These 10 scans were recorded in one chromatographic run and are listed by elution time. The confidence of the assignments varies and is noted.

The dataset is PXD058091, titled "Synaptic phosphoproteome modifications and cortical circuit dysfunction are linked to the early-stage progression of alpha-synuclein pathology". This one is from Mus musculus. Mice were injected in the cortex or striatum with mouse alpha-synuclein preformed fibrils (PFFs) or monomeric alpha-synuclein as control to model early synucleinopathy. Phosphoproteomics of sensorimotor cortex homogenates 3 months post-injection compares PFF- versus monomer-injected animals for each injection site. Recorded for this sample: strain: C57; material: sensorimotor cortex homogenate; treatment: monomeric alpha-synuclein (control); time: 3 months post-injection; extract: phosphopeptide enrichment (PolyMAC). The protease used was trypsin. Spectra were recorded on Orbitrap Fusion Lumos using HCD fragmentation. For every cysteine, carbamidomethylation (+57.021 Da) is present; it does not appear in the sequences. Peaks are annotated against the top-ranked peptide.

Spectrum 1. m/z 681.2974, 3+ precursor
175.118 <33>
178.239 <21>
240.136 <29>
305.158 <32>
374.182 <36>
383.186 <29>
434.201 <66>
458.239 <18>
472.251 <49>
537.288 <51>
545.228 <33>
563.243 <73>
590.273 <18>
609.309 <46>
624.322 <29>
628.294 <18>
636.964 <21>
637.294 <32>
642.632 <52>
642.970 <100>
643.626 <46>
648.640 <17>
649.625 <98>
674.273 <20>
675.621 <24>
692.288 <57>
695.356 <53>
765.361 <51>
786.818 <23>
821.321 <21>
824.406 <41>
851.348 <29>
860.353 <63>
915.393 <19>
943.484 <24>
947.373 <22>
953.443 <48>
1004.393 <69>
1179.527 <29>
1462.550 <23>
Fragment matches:
| m/z | ion |
|---|---|
| 175.118 | y1 +R |
| 537.288 | y4 +PHQ |
| 624.322 | y5 +S |
| 695.356 | y6 +A |
| 824.406 | y7 +E |
| 953.443 | y8 +E |
| 1179.527 | y10 +PE |
| 590.273 | y10^2 |
| 472.251 | b4 |
| 609.309 | b5 +H |
| 305.158 | b5^2 |
| 545.228 | b9^2 |
| 674.273 | b11^2 +EE |
| 765.361 | b7-98 |
| 383.186 | b7-98^2 |
| 648.640 | precursor-98^3 |
| 675.621 | precursor-17^3 |
Sequences that fit:
1. RVSEHSS[Phospho]PEEEASPHQR 60%
2. RVSEHS[Phospho]SPEEEASPHQR 40%

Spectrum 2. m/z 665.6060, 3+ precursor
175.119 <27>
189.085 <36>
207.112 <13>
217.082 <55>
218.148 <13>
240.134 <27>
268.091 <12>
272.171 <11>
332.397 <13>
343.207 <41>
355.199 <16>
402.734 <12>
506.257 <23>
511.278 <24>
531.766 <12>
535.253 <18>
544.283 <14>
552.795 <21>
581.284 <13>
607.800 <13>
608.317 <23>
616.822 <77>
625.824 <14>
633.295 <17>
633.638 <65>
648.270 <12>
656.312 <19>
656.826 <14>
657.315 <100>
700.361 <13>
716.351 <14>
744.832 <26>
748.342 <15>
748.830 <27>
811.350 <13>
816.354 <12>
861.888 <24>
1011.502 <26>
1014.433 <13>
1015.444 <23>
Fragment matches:
| m/z | ion |
|---|---|
| 175.119 | y1 +R |
| 343.207 | y3 +PA |
| 657.315 | y6 +PGC |
| 1011.502 | y9 +PEK |
| 506.257 | y9^2 |
| 656.312 | y12^2 +GEN |
| 217.082 | b2 +SE |
| 748.342 | y14-98^2 |
| 189.085 | a2 |
| 355.199 | int. PEK |
Sequences that fit:
1. SEANS[Phospho]N[Deamidated]GENPEKPGCPAR 70%
2. SEANS[Phospho]NGENPEKPGCPAR as its M+1 isotope 5%
3. SEAN[Deamidated]S[Phospho]NGENPEKPGCPAR 5%
4. anything else 20%

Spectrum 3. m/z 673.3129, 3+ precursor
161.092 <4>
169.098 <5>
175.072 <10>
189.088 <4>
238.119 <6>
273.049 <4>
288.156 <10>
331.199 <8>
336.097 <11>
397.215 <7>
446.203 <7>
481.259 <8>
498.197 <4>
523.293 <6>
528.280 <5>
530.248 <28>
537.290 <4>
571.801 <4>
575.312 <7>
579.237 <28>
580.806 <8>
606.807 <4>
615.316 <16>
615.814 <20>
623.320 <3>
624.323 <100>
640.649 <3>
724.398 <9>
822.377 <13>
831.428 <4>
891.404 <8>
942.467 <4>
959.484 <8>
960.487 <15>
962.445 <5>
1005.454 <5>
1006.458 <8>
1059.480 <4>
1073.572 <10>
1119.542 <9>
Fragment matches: no ion series assigned
Sequences that fit: unknown

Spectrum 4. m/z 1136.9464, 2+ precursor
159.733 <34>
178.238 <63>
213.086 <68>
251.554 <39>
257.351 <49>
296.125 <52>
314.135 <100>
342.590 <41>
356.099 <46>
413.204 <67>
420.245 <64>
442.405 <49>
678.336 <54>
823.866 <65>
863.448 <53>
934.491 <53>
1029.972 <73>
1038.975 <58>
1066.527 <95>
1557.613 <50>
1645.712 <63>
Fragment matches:
| m/z | ion |
|---|---|
| 420.245 | y4 |
| 678.336 | y6 +EE |
| 863.448 | y8 +GK |
| 934.491 | y9 +A |
| 213.086 | b2-18 |
| 314.135 | b3-98 |
| 413.204 | b4-98 |
Sequences that fit:
1. ETT[Phospho]VAS[Phospho]DSEEEAGKEESSVK as its M+1 isotope 25%
2. ET[Phospho]TVAS[Phospho]DSEEEAGKEESSVK as its M+1 isotope 20%
3. ETTVAS[Phospho]DS[Phospho]EEEAGKEESSVK as its M+1 isotope 15%
4. ETT[Phospho]VASDS[Phospho]EEEAGKEESSVK as its M+1 isotope 15%
5. anything else 25%

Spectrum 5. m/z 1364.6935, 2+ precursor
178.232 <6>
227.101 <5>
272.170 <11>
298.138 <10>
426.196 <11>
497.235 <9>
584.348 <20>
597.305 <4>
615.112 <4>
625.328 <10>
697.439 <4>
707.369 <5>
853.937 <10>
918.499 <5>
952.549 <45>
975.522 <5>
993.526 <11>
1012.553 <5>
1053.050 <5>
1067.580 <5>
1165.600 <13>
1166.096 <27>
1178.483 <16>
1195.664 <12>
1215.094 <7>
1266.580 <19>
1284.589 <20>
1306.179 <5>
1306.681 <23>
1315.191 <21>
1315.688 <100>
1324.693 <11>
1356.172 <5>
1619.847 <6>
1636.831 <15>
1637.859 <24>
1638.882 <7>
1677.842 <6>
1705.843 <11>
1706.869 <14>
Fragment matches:
| m/z | ion |
|---|---|
| 272.170 | y2 +PR |
| 584.348 | y5 +PSK |
| 697.439 | y6 +L |
| 952.549 | y9 +GPT |
| 1067.580 | y10 +D |
| 1195.664 | y11 +K |
| 1619.847 | y16-17 |
| 1165.600 | y23-98^2 |
| 707.369 | b7-18 |
| 993.526 | b10-98 |
| 1677.842 | b17-98 |
| 1315.191 | precursor-98^2 |
| 298.138 | int. PEA |
| 426.196 | int. PEAQ |
| 497.235 | int. PEAQA |
| 625.328 | int. PEAQAK |
| 1166.096 | y23-98^2+i |
| 1315.688 | precursor-98^2+i |
Sequences that fit:
1. VTVPEAQAKS[Phospho]PTAGDKDGPTLPSKPR as its M+1 isotope 85%
2. anything else 15%
Molecular formula: C114H192N33O42P; Matched intensity: 59%; Cleavages seen: 6 of 25; Order not fixed by the main ion series: V1-D15, G18-T20, P22-K24, P25-R26

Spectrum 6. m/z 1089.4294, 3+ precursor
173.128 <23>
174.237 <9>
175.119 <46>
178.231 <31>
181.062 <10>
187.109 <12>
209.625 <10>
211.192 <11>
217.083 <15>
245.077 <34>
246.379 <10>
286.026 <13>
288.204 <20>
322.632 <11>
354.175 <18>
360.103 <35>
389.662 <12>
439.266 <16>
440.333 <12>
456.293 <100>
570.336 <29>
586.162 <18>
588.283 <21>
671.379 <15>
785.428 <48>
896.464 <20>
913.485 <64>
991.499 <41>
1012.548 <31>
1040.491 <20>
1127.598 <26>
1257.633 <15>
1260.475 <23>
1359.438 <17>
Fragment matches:
| m/z | ion |
|---|---|
| 175.119 | y1 +R |
| 288.204 | y2 +I |
| 456.293 | y4 +PA |
| 570.336 | y5 +N |
| 671.379 | y6 +T |
| 785.428 | y7 +N |
| 913.485 | y8 +Q |
| 1012.548 | y9 +V |
| 1127.598 | y10 +D |
| 588.283 | b5 |
| 439.266 | y4-17 |
| 896.464 | y8-17 |
| 1260.475 | b11-98 |
| 217.083 | int. ED-28 |
| 245.077 | int. ED |
| 354.175 | int. PQQ |
| 360.103 | int. DED |
Sequences that fit:
1. APQQYS[Phospho]EDEDDYEDEDEDVQNTNPAIR as its M+1 isotope 80%
2. APQQYSEDEDDY[Phospho]EDEDEDVQNTNPAIR as its M+1 isotope 10%
3. anything else 10%

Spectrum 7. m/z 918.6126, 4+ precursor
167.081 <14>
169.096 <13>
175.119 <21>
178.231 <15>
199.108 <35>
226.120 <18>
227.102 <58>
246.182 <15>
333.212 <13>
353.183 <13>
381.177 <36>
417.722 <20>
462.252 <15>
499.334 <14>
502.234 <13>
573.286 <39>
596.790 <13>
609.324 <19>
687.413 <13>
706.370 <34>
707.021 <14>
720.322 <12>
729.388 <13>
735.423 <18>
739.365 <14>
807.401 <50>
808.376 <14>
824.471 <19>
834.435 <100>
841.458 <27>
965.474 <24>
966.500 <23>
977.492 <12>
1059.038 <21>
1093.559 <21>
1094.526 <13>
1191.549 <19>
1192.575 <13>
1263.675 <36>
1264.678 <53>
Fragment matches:
| m/z | ion |
|---|---|
| 246.182 | y2 +VK |
| 333.212 | y3 +S |
| 462.252 | y4 +E |
| 609.324 | y5 +F |
| 834.435 | y7 +PQ |
| 417.722 | y7^2 |
| 965.474 | y8 +M |
| 1094.526 | y9 +E |
| 1191.549 | y10 +P |
Sequences that fit:
1. GPSSQEDESGGLEDS[Phospho]PDRGACST[Phospho]PEMPQFESVK as its M+1 isotope 15%
2. GPS[Phospho]SQEDESGGLEDS[Phospho]PDRGACSTPEMPQFESVK as its M+1 isotope 10%
3. GPSS[Phospho]QEDESGGLEDS[Phospho]PDRGACSTPEMPQFESVK as its M+1 isotope 10%
4. GPSSQEDESGGLEDS[Phospho]PDRGACS[Phospho]TPEMPQFESVK as its M+1 isotope 10%
5. anything else 55%

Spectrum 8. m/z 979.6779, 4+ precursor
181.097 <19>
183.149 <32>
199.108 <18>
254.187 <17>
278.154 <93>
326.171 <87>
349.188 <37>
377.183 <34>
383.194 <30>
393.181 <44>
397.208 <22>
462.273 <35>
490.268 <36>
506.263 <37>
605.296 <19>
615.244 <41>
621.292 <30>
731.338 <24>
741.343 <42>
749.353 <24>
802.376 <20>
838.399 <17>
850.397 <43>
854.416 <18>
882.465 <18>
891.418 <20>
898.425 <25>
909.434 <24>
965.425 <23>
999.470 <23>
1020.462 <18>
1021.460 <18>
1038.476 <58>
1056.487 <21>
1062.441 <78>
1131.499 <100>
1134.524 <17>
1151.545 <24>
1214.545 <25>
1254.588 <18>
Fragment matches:
| m/z | ion |
|---|---|
| 278.154 | y2 +MK |
| 393.181 | y3 +D |
| 506.263 | y4 +L |
| 621.292 | y5 +D |
| 749.353 | y6 +Q |
| 850.397 | y7 +T |
| 965.425 | y8 +D |
| 615.244 | y10^2 +PS[Phospho] |
| 731.338 | y6-18 |
| 1131.499 | y10-98 |
| 377.183 | b4-18 |
| 490.268 | b5-18 |
| 605.296 | b6-18 |
| 891.418 | b10-98 |
| 1020.462 | b11-98 |
| 199.108 | a2 |
| 326.171 | int. PLN[Deamidated] |
| 383.194 | int. PLN[Deamidated]G |
| 397.208 | int. APLN[Deamidated] |
| 1021.460 | b11-98+i |
Sequences that fit:
1. EPAPLN[Deamidated]GS[Phospho]AAELPATKEENQTGPTTTPS[Phospho]DTQDLDMK 85%
2. anything else 15%
Molecular formula: C156H253N41O70P2S; Matched intensity: 57%; Cleavages seen: 8 of 35; Order not fixed by the main ion series: E1-T26, P27-S28, M35-K36

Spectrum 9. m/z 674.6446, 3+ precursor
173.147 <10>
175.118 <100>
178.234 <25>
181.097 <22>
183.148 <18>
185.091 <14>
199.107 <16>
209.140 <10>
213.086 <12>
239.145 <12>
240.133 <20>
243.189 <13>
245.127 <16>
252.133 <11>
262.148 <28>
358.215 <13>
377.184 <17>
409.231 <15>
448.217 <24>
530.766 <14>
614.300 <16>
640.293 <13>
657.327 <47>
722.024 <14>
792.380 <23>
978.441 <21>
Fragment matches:
| m/z | ion |
|---|---|
| 175.118 | y1 +R |
| 262.148 | y2 +S |
| 792.380 | y7 |
| 978.441 | y9 +DA |
| 245.127 | y2-17 |
| 530.766 | b9-98^2 |
| 409.231 | a3 |
| 181.097 | int. PT-18 |
| 199.107 | int. PT |
Sequences that fit:
1. HWLQLS[Phospho]PTDASNLTDSR as its M+1 isotope 85%
2. anything else 15%
Molecular formula: C83H130N25O32P; Matched intensity: 47%; Cleavages seen: 4 of 16; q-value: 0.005; Order not fixed by the main ion series: H1-T8, D9-A10, S11-D15

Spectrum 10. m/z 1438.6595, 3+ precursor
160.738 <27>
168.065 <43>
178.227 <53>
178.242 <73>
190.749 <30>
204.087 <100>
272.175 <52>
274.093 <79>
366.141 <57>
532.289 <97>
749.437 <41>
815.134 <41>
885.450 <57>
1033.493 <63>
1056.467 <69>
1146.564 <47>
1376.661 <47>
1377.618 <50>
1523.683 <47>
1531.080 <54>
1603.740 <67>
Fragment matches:
| m/z | ion |
|---|---|
| 272.175 | y2 +PR |
| 532.289 | y4 +PY |
| 1033.493 | y9 |
| 1146.564 | y10 +I |
| 1603.740 | y14 |
| 1523.683 | b13 |
| 1056.467 | b19^2 |
| 885.450 | b8-98 |
Sequences that fit:
1. DS[Phospho]ILHLHSPTQVDSGITDN[Deamidated]GGGTLDVNIDDIGEDTVPYPR 45%
2. DSILHLHS[Phospho]PTQVDSGITDNGGGTLDVNIDDIGEDTVPYPR as its M+1 isotope 5%
3. anything else 50%